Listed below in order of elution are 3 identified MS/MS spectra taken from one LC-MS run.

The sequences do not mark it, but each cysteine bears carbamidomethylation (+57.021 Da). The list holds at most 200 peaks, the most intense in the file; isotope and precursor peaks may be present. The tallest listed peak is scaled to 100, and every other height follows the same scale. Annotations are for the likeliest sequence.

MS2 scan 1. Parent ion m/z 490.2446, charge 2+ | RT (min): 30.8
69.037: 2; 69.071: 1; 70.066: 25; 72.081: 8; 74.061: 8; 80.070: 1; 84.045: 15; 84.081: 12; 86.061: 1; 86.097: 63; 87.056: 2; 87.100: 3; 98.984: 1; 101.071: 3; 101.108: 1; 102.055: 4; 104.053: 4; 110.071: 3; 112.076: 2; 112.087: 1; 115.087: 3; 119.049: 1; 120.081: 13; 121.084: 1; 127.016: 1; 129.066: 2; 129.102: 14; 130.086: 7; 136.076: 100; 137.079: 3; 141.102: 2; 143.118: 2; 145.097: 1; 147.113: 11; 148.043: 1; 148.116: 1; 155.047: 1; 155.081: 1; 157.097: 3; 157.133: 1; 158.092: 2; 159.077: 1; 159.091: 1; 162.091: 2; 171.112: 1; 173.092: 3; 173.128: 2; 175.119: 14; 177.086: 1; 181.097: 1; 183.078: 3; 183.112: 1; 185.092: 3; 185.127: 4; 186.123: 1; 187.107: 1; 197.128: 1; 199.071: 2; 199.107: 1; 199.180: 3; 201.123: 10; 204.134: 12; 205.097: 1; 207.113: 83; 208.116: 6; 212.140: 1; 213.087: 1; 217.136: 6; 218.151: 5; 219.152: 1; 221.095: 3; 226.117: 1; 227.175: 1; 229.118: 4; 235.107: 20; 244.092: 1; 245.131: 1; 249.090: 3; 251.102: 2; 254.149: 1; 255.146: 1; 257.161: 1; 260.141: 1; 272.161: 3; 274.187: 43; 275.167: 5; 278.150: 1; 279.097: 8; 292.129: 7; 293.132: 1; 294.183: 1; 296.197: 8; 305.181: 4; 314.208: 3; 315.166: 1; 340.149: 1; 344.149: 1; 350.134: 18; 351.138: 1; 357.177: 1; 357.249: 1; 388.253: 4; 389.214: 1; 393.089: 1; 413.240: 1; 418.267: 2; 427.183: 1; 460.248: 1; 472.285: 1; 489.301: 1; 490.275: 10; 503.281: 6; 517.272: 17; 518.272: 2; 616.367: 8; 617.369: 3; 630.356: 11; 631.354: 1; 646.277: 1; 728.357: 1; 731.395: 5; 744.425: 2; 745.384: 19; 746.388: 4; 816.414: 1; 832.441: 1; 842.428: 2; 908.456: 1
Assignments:
175.119: y1 +R
274.187: y2 +V
389.214: y3 +D
460.248: y4 +A
517.272: y5 +G
630.356: y6 +L
745.384: y7 +D
235.107: b2 +AY
350.134: b3 +D
158.092: y1-NH3
257.161: y2-NH3
728.357: y7-NH3
207.113: a2
101.071: GA-CO internal
129.066: GA internal
143.118: LG-CO internal
171.112: LG internal
201.123: DL-CO internal
229.118: DL internal
244.092: GAD internal
251.102: YD-CO internal
279.097: YD internal
357.177: DLGA internal
72.081: imm(V)
86.097: imm(L/I)
112.087: imm(R-NH3)
136.076: imm(Y)
87.100: imm(L/I) 13C
137.079: imm(Y) 13C
208.116: a2 13C
351.138: b3 13C
518.272: y5 13C
631.354: y6 13C
746.388: y7 13C
Candidate: AYDLGADVR (high, 99%)

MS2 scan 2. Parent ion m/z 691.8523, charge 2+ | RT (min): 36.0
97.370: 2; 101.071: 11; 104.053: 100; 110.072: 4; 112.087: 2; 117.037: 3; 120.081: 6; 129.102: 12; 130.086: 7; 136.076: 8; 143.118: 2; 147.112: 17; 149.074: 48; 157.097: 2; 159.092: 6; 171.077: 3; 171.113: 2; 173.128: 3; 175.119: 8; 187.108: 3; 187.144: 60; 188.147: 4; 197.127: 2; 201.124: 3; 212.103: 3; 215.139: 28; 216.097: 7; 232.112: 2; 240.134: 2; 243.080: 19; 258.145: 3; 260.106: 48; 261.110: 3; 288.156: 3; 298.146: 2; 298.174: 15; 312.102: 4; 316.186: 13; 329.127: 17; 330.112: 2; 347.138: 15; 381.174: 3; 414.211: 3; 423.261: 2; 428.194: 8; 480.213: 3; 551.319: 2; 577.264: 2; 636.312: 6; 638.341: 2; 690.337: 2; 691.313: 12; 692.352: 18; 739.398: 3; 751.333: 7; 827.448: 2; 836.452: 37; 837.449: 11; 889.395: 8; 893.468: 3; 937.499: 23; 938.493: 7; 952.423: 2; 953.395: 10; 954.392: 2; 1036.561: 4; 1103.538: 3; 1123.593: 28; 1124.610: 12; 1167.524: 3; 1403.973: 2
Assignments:
147.112: y1 +K
423.261: y3 +YL
551.319: y4 +Q
739.398: y6 +TS
836.452: y7 +P
937.499: y8 +T
1036.561: y9 +V
1123.593: y10 +S
260.106: b2 +MQ
347.138: b3 +S
129.102: y1-H2O
130.086: y1-NH3
243.080: b2-NH3
329.127: b3-H2O
330.112: b3-NH3
428.194: b4-H2O
232.112: a2
173.128: VT-CO internal
187.108: SV internal
201.124: VT internal
216.097: QS internal
288.156: SVT internal
298.174: VTP internal
577.264: PTSQY internal
101.071: imm(Q)
104.053: imm(M)
136.076: imm(Y)
261.110: b2 13C
837.449: y7 13C
Candidate: MQSVTPTSQYLK (high, 99%)

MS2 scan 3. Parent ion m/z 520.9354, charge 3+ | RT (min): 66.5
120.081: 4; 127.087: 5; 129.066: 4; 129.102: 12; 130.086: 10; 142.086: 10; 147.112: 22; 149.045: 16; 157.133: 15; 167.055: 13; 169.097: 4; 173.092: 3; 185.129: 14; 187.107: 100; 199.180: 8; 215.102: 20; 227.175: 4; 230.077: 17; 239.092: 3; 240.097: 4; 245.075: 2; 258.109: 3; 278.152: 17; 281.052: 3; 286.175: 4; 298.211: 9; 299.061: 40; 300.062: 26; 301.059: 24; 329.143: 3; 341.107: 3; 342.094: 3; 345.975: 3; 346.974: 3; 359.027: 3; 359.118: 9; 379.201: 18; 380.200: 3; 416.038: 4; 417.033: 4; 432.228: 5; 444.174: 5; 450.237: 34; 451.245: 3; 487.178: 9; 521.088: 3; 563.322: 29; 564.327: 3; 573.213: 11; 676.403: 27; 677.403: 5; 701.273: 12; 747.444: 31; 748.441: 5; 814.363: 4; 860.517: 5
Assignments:
147.112: y1 +K
278.152: y2 +M
379.201: y3 +T
450.237: y4 +A
563.322: y5 +I
676.403: y6 +L
747.444: y7 +A
860.517: y8 +L
215.102: b2 +DV
329.143: b3 +N
444.174: b4 +D
573.213: b5 +E
701.273: b6 +Q
814.363: b7 +L
129.102: y1-H2O
130.086: y1-NH3
432.228: y4-H2O
187.107: a2
157.133: LA-CO internal
173.092: AT internal
185.129: LA internal
199.180: LI-CO internal
227.175: LI internal
230.077: ND internal
240.097: EQ-H2O internal
245.075: DE internal
258.109: EQ internal
286.175: IAT internal
298.211: LAL internal
341.107: NDE-H2O internal
359.118: NDE internal
487.178: NDEQ internal
451.245: y4 13C
564.327: y5 13C
677.403: y6 13C
748.441: y7 13C
Candidate: DVNDEQLALIATMK (high, 99%)

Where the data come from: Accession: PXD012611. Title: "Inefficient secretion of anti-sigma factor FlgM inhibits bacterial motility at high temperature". The analysed material came from Escherichia coli. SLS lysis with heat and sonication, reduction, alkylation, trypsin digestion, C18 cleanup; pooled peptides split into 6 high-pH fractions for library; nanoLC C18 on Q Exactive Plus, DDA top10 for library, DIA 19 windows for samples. The sample: run type: fraction series; material: cells; pool: peptides of all growth temperatures (37°C and 42°C); extract: high pH reversed-phase peptide fraction. The peptides come from proteins digested with trypsin.